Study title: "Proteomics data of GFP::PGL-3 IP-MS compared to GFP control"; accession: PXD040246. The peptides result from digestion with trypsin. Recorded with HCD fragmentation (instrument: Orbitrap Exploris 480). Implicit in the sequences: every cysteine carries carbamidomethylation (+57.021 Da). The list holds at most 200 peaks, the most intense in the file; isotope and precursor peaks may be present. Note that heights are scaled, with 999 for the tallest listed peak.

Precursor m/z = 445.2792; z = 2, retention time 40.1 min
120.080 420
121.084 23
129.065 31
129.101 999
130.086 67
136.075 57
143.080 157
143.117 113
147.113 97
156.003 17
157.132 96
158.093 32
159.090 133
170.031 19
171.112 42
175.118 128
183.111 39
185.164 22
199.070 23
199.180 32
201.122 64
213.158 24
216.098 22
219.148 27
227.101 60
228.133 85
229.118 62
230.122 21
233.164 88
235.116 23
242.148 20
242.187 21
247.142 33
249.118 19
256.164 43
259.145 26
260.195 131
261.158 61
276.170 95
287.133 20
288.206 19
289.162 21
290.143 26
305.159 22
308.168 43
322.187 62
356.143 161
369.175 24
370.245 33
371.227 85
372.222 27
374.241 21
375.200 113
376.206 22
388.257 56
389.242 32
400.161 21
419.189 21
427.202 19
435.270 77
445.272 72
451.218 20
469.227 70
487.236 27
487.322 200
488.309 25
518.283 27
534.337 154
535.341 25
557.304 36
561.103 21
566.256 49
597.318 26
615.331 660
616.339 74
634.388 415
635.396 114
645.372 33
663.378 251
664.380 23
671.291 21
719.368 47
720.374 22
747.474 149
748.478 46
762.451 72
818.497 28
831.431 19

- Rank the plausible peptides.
  AAIFVQLK, high, 99%

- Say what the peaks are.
  immonium F at 120.080, immonium F isotope at 121.084, y1-H2O at 129.101, y1-NH3 at 130.086, b2 at 143.080, y1 at 147.113, y2-H2O at 242.187, b3 at 256.164, y2 at 260.195, y3-H2O at 370.245, y3-NH3 at 371.227, y6^2+ at 374.241, int FVQ at 375.200, int FVQ isotope at 376.206, y3 at 388.257, y4 at 487.322, y5 at 634.388, y5 isotope at 635.396, y6 at 747.474, y6 isotope at 748.478

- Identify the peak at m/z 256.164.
  The ion b3 accounts for m/z 256.164: the first 3 residues (AAI), charge 1+.

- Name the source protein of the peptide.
  Suppressor of spindle checkpoint defect 1 (such-1, Q95Q00), residues 265 to 272.

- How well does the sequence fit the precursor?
  Using the theoretical m/z of 445.2789, one obtains an error of +0.6 ppm.